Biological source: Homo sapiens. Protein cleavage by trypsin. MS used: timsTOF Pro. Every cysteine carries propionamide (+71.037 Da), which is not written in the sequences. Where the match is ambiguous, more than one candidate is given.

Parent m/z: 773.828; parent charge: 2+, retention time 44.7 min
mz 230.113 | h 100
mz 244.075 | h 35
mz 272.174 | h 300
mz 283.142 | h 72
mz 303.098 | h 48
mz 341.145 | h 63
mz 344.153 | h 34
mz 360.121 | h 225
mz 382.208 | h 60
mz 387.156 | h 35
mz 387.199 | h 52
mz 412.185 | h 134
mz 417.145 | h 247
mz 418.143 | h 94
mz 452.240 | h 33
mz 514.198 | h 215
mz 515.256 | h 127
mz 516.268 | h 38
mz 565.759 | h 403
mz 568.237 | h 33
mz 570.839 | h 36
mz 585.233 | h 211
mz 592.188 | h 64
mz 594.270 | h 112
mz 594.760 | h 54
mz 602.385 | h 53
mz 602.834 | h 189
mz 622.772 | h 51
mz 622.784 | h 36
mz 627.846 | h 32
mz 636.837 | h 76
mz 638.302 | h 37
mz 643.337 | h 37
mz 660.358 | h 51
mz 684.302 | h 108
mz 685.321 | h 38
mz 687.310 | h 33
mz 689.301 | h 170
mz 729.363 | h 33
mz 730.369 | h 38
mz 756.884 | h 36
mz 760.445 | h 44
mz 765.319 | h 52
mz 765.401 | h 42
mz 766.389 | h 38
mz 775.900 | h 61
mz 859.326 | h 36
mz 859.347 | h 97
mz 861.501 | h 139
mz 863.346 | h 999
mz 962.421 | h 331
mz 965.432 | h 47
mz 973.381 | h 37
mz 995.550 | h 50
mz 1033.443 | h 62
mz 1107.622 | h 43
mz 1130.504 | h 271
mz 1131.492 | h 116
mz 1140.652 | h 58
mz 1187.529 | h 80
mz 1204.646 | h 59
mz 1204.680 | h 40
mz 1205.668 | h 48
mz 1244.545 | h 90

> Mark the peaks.
| m/z | ion |
|---|---|
| 863.346 | y6 |
| 565.759 | y9^2+ |
| 962.421 | y7 |
| 272.174 | y2 |
| 1130.504 | y9 |
| 417.145 | b4 |
| 360.121 | b3 |
| 514.198 | b5 |
| 585.233 | b6 |
| 689.301 | y5 |
| 515.256 | y4 |
| 594.270 | y10^2+ |
| 684.302 | b7 |
| 1244.545 | y11 |
| 1187.529 | y10 |
| 283.142 | int(GGPA) |
| 592.188 | int(CCQD) |
| 341.145 | int(QDP) |
| 1033.443 | y8 |
| 765.319 | precursor-17^2+ |
| 387.199 | y3 |
| 303.098 | b2 |
| 622.784 | y11^2+ |
| 687.310 | y12^2+ |

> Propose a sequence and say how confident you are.
[+42.0106]-MEGGPAVCCQDPR
Est. probability: 99%

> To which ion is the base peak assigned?
m/z 863.346 represents y6, namely the last 6 residues (CCQDPR), charge 1+.

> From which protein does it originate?
Calcium/calmodulin-dependent protein kinase kinase 1 (CAMKK1, Q8N5S9), residues 1 to 13.

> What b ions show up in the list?
b2, b3, b4, b5, b6 and b7.

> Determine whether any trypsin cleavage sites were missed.
None present.